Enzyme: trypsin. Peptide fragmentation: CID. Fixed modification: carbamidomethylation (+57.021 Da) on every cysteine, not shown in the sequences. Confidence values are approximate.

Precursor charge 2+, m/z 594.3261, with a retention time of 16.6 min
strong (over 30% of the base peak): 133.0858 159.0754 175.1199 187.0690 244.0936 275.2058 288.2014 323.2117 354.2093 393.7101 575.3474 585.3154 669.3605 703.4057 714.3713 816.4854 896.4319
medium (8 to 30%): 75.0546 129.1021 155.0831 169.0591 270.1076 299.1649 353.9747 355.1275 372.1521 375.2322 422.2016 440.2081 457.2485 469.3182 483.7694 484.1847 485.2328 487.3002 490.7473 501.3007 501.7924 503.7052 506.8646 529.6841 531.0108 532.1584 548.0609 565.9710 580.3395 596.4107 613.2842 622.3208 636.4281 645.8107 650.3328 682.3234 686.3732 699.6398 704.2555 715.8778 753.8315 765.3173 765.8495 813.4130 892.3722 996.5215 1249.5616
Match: GEGQIQSLSLR, 0.90
PTMs: none
Precursor error: +5.9 ppm
Explained intensity: 42%
Measured neutral mass: 1186.638 Da
Residues the ladder does not order: G1-E2, S7-L8
Fragment assignments:
816.49: y7
585.32: prec-H2O(2+)
187.07: b2
159.08: a2
703.41: y6
575.35: y5
244.09: b3
288.20: y2
175.12: y1
682.32: b7-H2O
375.23: y3
686.37: y6-NH3
169.06: b2-H2O
485.23: b5
613.28: b6
355.13: b4-NH3
372.15: b4
813.41: b8